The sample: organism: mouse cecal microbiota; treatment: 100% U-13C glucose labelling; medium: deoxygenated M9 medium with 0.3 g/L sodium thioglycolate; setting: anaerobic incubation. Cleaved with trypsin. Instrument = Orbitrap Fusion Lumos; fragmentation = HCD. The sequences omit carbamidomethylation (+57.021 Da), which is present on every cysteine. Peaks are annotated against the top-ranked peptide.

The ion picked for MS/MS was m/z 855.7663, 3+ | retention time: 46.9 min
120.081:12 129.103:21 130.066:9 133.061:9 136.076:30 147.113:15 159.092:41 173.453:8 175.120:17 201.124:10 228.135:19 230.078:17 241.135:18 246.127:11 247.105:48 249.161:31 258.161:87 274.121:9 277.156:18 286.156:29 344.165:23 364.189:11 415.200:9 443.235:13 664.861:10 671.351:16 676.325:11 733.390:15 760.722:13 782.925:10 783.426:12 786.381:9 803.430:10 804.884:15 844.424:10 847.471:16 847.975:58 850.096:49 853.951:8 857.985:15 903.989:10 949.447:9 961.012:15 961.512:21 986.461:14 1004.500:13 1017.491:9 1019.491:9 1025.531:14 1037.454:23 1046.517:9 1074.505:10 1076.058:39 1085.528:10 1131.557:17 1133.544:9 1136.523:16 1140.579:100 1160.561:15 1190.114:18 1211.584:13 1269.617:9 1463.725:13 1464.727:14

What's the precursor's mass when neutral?
2564.277 Da, which is the difference m/z − 1.00728 multiplied by 3.

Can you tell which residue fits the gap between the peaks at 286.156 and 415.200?
The gap amounts to 129.044; the matching residue is glutamate (E) at residue mass 129.043.

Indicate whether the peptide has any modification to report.
Nope.

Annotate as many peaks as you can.
175.120  y1 +R
664.861  y11^2
733.390  y12^2 +H
782.925  y13^2 +V
903.989  y15^2 +LE
961.012  y16^2 +N
1025.531  y17^2 +E
1076.058  y18^2 +T
1140.579  y19^2 +E
760.722  y19^3
1190.114  y20^2 +V
286.156  b2 +WV
415.200  b3 +E
1046.517  b17^2
258.161  a2
850.096  p-NH3^3
228.135  internal NL
136.076  immonium Y
159.092  immonium W
783.426  y13^2 isotope
961.512  y16^2 isotope

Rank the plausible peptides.
WVETENLEVHRPLNYPNIGER [99%]